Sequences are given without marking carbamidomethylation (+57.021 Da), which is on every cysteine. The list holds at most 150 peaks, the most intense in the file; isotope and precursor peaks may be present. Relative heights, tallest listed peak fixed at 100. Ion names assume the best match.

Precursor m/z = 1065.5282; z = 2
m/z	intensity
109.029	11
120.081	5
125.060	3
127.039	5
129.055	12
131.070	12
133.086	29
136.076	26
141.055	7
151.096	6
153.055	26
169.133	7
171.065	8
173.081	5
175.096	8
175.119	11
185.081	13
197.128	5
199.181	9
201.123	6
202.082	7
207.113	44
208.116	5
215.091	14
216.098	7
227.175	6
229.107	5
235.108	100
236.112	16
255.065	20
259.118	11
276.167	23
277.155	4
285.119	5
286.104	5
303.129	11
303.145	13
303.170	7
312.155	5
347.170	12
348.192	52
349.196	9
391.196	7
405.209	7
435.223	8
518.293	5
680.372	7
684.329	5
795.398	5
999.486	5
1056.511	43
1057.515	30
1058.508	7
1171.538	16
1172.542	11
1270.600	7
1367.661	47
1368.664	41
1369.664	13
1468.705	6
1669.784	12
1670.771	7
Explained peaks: y_1 = 175.12 | y_2 = 276.17 | y_3 = 405.21 | y_4 = 518.29 | y_6 = 795.40 | y_8 = 999.49 | y_9 = 1056.51 | y_10 = 1171.54 | y_11 = 1270.60 | y_12 = 1367.66 | y_12^2+ = 684.33 | y_13 = 1468.71 | y_15 = 1669.78 | b_2 = 235.11 | b_3 = 348.19 | a_2 = 207.11 | internal PV-CO = 169.13 | internal PV = 197.13 | internal LI-CO = 199.18 | internal IS = 201.12 | internal SN = 202.08 | internal NT = 216.10 | internal LI = 227.18 | internal YL = 277.16 | internal SNT-H2O = 285.12 | internal SNT = 303.13 | internal PVD = 312.16 | internal NYI = 391.20 | imm(F) = 120.08 | imm(Y) = 136.08 | a_2 isotope = 208.12 | b_2 isotope = 236.11 | b_3 isotope = 349.20 | y_9 isotope = 1057.52 | y_10 isotope = 1172.54 | y_12 isotope = 1368.66 | y_12 2nd isotope = 1369.66
Candidates, best first:
1) AYLISNTPVDGGFNYIQ[Deamidated]TR - strong, 95%
Calculated monoisotopic mass: 2129.0429 Da
Precursor error: -0.5 ppm
Intensity explained: 71%
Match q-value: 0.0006
Protein match: Prolactin-inducible protein homolog (Pip, O70417)
Protein positions: 70-88
Taxon: Rattus norvegicus
Order not shown by the fragments: A1-Y2, S5-N6, G12-F13, N14-Y15

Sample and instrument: Origin (species): Rattus norvegicus. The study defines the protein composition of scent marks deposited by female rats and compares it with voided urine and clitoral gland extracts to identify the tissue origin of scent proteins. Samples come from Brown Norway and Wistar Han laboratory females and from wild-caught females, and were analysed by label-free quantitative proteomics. Sample conditions: method: nanoLC-MS/MS, data-dependent acquisition, label-free. The proteins had been digested by trypsin.